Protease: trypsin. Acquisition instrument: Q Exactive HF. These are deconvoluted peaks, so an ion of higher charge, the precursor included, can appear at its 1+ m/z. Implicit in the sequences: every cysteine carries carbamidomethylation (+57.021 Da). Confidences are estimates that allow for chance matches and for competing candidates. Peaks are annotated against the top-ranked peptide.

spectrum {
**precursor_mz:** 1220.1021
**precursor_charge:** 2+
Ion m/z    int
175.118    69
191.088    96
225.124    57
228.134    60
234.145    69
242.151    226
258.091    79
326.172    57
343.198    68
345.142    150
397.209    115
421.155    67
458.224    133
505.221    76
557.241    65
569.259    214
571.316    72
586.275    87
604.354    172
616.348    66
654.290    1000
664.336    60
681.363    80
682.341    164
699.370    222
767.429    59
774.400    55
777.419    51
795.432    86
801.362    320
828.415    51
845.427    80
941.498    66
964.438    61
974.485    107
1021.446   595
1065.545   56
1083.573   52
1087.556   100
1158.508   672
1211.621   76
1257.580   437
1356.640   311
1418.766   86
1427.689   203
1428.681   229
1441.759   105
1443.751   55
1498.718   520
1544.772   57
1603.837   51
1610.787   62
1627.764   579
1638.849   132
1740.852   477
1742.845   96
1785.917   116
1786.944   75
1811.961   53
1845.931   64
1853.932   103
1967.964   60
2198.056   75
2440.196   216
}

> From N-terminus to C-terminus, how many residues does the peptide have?
Number of residues: 21.

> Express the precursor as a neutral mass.
That works out to 2438.190 Da: (m/z − 1.00728) × 2.

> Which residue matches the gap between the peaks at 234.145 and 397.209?
The distance between the peaks is 163.064, which fits the residue mass of tyrosine (Y), 163.063.

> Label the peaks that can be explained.
234.15  y2 +SK
397.21  y3 +Y
557.24  y4 +C
654.29  y5 +P
801.36  y6 +F
964.44  y7 +Y
1021.45  y8 +G
1158.51  y9 +H
1257.58  y10 +V
1356.64  y11 +V
1427.69  y12 +A
1498.72  y13 +A
1627.76  y14 +E
1740.85  y15 +L
1853.93  y16 +L
1967.96  y17 +N
2198.06  y19 +TE
242.15  b2 +LQ
343.20  b3 +T
699.37  b6 +ENL
941.50  b8 +LE
1083.57  b10 +AA
1418.77  b13 +VVH
1638.85  b15 +GY
1785.92  b16 +F
225.12  b2-NH3
326.17  b3-NH3
569.26  b5-NH3
681.36  b6-H2O
682.34  b6-NH3
795.43  b7-NH3
1065.55  b10-H2O
228.13  internal NL
258.09  internal PC
345.14  internal TEN
421.16  internal PCY
458.22  internal TENL
505.22  internal HGYF
1428.68  y12 isotope

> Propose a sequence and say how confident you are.
LQTENLLEAAVVHGYFPCYSK
Probability correct: 0.99

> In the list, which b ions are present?
b2, b3, b6, b8, b10, b13, b15 and b16.